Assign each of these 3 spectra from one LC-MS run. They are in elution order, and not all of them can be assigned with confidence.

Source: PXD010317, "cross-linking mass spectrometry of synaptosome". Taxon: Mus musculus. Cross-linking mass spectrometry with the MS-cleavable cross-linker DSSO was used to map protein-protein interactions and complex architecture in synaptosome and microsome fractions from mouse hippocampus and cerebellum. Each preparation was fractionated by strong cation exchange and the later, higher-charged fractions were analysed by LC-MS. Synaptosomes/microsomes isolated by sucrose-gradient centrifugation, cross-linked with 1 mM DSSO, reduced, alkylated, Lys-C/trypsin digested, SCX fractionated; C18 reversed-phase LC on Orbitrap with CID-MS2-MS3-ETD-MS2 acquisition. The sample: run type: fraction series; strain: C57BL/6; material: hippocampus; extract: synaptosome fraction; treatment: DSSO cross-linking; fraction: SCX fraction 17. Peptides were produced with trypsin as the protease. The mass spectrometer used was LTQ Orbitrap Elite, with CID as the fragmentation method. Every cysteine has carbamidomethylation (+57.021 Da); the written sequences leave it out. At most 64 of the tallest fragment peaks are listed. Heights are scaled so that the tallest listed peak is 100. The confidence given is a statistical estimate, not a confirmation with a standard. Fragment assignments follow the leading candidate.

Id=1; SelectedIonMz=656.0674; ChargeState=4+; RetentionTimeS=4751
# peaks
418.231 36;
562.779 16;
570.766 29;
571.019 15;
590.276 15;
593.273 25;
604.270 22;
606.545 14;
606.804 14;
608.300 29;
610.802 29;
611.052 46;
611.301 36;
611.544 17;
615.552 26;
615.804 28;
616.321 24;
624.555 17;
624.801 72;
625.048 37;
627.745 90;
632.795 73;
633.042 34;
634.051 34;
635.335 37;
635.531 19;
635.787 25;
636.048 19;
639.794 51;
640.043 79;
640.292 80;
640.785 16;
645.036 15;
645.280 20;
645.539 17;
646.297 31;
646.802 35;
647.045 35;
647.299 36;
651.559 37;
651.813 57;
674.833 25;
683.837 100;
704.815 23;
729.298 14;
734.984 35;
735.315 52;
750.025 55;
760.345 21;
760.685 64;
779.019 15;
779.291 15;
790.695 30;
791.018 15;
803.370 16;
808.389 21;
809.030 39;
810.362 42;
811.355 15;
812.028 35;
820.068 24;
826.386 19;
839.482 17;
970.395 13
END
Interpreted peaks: no ion series assigned
Matches: unassigned
Observed mass: 2620.240 Da

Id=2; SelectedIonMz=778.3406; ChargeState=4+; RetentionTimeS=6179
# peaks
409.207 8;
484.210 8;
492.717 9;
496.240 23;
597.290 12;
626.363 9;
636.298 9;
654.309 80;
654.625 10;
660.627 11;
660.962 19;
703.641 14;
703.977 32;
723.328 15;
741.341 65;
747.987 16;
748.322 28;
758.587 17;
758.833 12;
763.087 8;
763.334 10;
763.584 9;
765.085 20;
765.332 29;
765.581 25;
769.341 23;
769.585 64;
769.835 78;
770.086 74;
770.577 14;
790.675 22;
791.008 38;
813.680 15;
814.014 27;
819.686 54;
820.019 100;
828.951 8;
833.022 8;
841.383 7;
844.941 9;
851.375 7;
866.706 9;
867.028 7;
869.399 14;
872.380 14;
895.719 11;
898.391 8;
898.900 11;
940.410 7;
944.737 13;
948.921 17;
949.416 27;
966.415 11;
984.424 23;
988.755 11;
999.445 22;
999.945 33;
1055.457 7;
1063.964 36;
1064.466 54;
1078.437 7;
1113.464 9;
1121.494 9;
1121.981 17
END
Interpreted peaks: no ion series assigned
Matches: no confident match
Observed mass: 3109.333 Da

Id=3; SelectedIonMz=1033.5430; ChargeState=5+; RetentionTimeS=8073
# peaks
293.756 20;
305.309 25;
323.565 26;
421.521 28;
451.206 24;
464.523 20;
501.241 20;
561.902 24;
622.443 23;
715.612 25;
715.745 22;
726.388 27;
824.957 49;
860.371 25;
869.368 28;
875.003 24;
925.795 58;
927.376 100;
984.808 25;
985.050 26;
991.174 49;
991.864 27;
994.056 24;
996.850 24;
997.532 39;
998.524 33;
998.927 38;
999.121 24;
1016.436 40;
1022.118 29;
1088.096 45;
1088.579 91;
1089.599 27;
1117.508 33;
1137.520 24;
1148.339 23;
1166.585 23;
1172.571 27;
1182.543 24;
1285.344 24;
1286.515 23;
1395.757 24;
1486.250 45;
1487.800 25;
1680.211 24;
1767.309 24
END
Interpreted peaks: no ion series assigned
Matches: no peptide assigned
Observed mass: 5162.679 Da